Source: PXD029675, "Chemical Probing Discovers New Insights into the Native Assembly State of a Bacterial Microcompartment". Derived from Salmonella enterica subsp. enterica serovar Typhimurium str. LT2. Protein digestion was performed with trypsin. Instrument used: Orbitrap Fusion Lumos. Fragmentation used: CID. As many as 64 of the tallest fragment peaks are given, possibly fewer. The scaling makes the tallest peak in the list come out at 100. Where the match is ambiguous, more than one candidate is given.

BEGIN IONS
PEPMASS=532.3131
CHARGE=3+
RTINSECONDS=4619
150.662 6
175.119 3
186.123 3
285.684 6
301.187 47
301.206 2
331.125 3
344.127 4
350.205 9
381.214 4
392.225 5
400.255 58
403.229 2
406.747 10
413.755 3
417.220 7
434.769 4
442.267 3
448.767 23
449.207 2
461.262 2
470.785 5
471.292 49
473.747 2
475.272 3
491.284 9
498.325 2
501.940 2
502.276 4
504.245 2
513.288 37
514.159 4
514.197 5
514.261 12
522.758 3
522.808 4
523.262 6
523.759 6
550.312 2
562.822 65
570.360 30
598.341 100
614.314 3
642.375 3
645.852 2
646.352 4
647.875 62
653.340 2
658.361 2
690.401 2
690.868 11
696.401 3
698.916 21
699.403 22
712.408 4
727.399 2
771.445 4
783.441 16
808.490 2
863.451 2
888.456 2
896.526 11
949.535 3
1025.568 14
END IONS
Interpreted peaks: 301.187 [y3 +PGK]; 400.255 [y4 +V]; 471.292 [y5 +A]; 570.360 [y6 +V]; 285.684 [y6 2+]; 699.403 [y7 +E]; 350.205 [y7 2+]; 406.747 [y8 2+ +I]; 442.267 [y9 2+ +A]; 712.408 [b7]; 783.441 [b8 +A]; 896.526 [b9 +I]; 1025.568 [b10 +E]; 186.123 [y2-H2O]
Candidate: IPLGM[Oxidation]LAAIEVAVPGK (very likely)
Modified residues: oxidation on M5; Calculated mass: 1593.9164 Da; Precursor mass error: +0.7 ppm; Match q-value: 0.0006; Neutral mass: 1593.917 Da; Order not fixed by the main ion series: I1-A7, P14-K16